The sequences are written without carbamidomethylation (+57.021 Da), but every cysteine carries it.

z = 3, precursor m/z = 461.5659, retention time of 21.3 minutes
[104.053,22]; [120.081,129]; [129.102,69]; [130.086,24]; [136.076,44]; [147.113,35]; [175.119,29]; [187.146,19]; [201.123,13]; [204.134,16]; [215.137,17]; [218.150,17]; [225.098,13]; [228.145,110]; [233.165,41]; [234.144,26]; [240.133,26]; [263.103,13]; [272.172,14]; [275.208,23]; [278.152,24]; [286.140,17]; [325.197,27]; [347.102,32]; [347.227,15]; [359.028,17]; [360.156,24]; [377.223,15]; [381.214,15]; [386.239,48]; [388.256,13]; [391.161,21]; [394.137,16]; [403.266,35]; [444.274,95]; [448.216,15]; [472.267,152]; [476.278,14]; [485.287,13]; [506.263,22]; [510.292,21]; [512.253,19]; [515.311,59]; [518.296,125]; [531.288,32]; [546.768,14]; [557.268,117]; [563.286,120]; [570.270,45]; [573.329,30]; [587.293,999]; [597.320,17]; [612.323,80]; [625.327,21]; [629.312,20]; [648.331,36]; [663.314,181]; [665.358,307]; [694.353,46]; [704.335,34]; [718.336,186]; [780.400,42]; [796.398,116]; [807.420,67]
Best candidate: RAPFDMFDQKK (confident, 99%)
Formula: C62H95N17O17S
Precursor mass error: -3.9 ppm
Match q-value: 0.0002
Protein: Histidine kinase/HSP90-like ATPase domain-containing protein (PPAR00522_LOCUS4329, A0A7S0YC02)
Residues: 315-325
Precursor neutral mass: 1381.676 Da
Peak labels:
- b5, 587.293
- y5, 665.358
- b6, 718.336
- b4, 472.267
- imm F, 120.081
- y4, 518.296
- y6, 796.398
- b2, 228.145
- a4, 444.274
- y1-H2O, 129.102
- y3-NH3, 386.239
- b5-NH3, 570.270
- y5-NH3, 648.331
- y1, 147.113
- y3, 403.266
- b3, 325.197
- y1-NH3, 130.086
- int. PFD, 360.156
- y2, 275.208
- imm M, 104.053
- int. FDQ, 391.161
- int. FD, 263.103

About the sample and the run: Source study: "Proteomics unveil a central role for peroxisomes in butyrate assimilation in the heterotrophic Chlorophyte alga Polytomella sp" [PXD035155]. Biological source: Polytomella sp. SAG 198.80. Sample details: strain: SAG 198.80; material: cells; medium: HAP medium with acetate (1 gC/L); time: exponential growth phase. Proteolysis was carried out with trypsin. Run on Q Exactive HF.